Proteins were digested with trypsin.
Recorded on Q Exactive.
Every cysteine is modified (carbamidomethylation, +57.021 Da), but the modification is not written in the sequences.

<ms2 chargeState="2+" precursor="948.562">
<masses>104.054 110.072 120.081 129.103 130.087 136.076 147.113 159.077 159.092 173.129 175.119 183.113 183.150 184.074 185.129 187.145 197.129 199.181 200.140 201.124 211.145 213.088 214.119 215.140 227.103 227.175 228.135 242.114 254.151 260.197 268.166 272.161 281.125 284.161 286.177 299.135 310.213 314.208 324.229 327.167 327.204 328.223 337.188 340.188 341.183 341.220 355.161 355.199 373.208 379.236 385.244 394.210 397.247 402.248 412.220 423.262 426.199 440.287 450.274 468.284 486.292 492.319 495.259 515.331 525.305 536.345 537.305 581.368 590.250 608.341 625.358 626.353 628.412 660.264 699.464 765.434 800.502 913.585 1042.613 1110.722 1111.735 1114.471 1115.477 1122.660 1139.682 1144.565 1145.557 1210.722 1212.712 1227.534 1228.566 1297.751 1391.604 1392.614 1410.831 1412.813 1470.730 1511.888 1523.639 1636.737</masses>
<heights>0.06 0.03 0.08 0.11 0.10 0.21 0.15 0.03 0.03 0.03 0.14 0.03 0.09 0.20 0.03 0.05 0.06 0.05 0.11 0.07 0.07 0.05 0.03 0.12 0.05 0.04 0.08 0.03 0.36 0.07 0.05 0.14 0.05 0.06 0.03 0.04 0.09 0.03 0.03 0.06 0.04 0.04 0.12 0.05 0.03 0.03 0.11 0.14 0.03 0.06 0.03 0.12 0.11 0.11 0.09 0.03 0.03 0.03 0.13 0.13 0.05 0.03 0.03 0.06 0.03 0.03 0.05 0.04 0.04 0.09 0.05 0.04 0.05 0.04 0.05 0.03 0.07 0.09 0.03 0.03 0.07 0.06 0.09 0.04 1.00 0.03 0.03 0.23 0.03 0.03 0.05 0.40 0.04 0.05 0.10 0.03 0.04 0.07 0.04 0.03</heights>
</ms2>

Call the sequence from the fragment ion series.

The 2+ precursor ion, m/z 948.562, has neutral mass 1895.109 Da.

y series read C-terminus first; origin at water plus a proton (19.018):
y1 175.119: +156.101 = R
y? 402.248: +227.129 = a gap that could be A + R, or L/I + N, or Q + V
y? 515.331: +113.083 = L/I
y? 628.412: +113.081 = L/I
y? 699.464: +71.052 = A
y? 800.502: +101.038 = T
y? 913.585: +113.083 = L/I
y? 1042.613: +129.028 = E
y? 1139.682: +97.069 = P
y? 1210.722: +71.040 = A
y? 1297.751: +87.029 = S
y? 1410.831: +113.080 = L/I
y? 1511.888: +101.057 = T
Intact peptide (MH+) less the final y ion: 384.23 = a gap, left open

b series, reading in from the N-terminus, initial value a proton (1.007):
b2 159.077: +158.070 = a gap that could be A + S, or G + T
b3 272.161: +113.084 = L/I
b4 385.244: +113.083 = L/I
b5 486.292: +101.048 = T

Result: [158.070]LLTLSAPELTALL[227.129]R, incomplete where a mass is shown. L stands for leucine or isoleucine, which have the same mass.

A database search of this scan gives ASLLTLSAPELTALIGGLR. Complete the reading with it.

158.070 = AS (calculated 158.069)
227.129 = GGL (calculated 227.127)
Its calculated mass is 1895.109 Da, and the precursor gives 1895.109.

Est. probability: 99%
Matched peaks: 1139.68 y_11; 1297.75 y_13; 254.15 b_3-H2O; 1210.72 y_12; 175.12 y_1; 272.16 b_3; 468.28 b_5-H2O; 215.14 int. LT; 402.25 y_4; 1410.83 y_14; 913.59 y_9; 310.21 int. LLT-H2O; 228.14 int. IGG; 201.12 int. SL; 1511.89 y_15; 800.50 y_8; 197.13 int. LT-H2O; 515.33 y_5; 625.36 int. PELTAL; 199.18 int. LL-CO; 187.15 int. LT-CO; 227.10 int. PE; 268.17 int. LTA-H2O; 486.29 b_5; 699.46 y_7; 340.19 int. PEL; 628.41 y_6; 227.18 int. LL; 581.37 b_6-H2O; 1122.66 y_11-NH3; 328.22 int. LLT; 185.13 int. AL; 341.22 int. LIGG; 173.13 int. SL-CO; 385.24 b_4; 314.21 int. SLL; 373.21 int. TLSA; 183.11 int. SL-H2O; 286.18 int. LTA; 159.08 b_2; 1042.61 y_10